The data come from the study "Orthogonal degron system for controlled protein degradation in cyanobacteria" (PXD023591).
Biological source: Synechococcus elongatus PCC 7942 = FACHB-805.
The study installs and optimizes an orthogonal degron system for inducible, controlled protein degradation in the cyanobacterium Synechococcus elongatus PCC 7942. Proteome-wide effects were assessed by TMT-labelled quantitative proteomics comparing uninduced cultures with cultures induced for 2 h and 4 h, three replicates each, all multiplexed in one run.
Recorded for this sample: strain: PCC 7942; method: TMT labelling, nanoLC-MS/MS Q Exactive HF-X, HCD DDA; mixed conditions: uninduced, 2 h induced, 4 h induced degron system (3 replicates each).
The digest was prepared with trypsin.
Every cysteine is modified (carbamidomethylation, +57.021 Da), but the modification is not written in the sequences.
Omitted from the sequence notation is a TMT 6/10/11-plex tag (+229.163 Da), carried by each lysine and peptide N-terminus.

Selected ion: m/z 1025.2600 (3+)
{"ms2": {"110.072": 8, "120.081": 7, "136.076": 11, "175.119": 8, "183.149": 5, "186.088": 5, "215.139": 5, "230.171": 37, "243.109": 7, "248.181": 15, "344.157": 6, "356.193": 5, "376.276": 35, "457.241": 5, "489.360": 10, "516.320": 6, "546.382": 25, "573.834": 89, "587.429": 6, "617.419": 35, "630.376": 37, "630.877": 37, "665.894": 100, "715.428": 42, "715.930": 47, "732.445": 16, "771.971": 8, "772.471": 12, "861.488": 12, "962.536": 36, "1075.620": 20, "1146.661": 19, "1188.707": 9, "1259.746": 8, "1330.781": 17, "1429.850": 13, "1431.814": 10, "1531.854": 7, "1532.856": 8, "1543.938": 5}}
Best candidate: KAMLEDIAVLTGGQLITEDAGLK 99%
Molecular formula: C128[13C]12H240N29[15N]3O41S; Calculated mass: 3072.7713 Da; Error: -4.3 ppm; Intensity explained: 91%; Bonds covered: 16 of 22; Residues the ladder does not order: A2-E5, T11-Q14
Assigned peaks: {"186.09": "internal GQ", "215.14": "internal LT", "230.17": "intact tag", "243.11": "internal GGQ", "344.16": "internal TGGQ", "356.19": "internal GGQL", "376.28": "y1", "489.36": "y2", "516.32": "b5^2", "546.38": "y3", "573.83": "b6^2", "587.43": "b1", "617.42": "y4", "630.38": "b7^2", "630.88": "b7^2 13C", "665.89": "b8^2", "715.43": "b9^2", "715.93": "b9^2 13C", "732.45": "y5", "771.97": "b10^2", "772.47": "b10^2 13C", "861.49": "y6", "962.54": "y7", "1075.62": "y8", "1146.66": "b6", "1188.71": "y9", "1259.75": "b7", "1330.78": "b8", "1429.85": "b9", "1531.85": "y13", "1532.86": "y13 13C"}